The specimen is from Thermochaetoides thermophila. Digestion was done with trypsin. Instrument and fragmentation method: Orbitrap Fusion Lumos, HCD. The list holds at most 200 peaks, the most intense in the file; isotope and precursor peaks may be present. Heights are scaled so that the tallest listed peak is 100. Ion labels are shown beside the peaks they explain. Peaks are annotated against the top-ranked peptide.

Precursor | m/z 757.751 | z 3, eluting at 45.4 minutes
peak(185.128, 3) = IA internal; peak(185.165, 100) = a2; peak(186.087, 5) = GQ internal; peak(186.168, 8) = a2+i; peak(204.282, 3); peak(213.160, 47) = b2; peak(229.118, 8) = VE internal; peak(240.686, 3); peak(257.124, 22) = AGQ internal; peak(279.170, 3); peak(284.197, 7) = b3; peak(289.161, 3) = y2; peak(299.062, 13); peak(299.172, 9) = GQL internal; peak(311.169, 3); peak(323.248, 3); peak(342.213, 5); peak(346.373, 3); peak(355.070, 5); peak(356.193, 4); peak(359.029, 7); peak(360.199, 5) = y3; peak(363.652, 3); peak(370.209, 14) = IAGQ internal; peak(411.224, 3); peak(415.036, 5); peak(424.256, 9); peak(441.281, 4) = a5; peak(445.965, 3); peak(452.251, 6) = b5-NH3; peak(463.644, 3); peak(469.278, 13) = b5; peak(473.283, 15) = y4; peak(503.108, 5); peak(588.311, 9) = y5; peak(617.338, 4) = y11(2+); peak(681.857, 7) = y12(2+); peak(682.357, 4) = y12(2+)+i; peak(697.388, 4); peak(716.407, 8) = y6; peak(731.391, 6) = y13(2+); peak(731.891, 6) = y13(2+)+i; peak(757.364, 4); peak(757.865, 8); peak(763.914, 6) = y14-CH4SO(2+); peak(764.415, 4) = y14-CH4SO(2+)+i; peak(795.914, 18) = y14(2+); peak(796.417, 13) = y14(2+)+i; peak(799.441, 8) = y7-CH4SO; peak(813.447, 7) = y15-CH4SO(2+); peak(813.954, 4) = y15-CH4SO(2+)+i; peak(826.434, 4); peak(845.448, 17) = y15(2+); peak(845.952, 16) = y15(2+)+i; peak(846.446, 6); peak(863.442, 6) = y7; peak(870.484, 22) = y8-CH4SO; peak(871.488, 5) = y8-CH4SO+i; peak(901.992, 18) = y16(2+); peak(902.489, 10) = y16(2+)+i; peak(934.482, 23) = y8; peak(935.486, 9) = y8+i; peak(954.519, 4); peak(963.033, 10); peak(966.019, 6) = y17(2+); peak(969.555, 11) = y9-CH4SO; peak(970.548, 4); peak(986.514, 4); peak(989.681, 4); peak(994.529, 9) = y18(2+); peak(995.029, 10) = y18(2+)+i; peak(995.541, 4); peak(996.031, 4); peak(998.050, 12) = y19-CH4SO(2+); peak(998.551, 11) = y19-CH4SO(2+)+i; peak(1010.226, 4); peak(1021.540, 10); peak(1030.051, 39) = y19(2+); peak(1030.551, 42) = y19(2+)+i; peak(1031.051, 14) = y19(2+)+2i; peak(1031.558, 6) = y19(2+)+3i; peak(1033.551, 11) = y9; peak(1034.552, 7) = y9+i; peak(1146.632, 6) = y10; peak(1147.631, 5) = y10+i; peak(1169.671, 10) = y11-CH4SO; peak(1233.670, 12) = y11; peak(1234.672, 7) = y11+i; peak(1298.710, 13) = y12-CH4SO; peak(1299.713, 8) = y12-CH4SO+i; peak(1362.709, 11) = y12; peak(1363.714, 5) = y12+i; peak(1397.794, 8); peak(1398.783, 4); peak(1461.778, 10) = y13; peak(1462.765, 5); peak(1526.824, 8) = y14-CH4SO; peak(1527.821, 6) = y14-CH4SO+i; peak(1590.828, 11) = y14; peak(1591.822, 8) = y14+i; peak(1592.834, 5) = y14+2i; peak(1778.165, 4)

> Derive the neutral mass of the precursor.
By the relation M = (m/z − 1.00728) × 3, M is 2270.231 Da.

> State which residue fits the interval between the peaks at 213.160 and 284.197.
The gap equals 71.037 and corresponds to alanine (A), which has a residue mass of 71.037.

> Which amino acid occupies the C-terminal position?
R (arginine).

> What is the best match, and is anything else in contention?
VIAGQLVEVESLVAM(ox)KDLANR (99%)

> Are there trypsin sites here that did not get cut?
The missed-cleavage count is 1, with no cut after K16.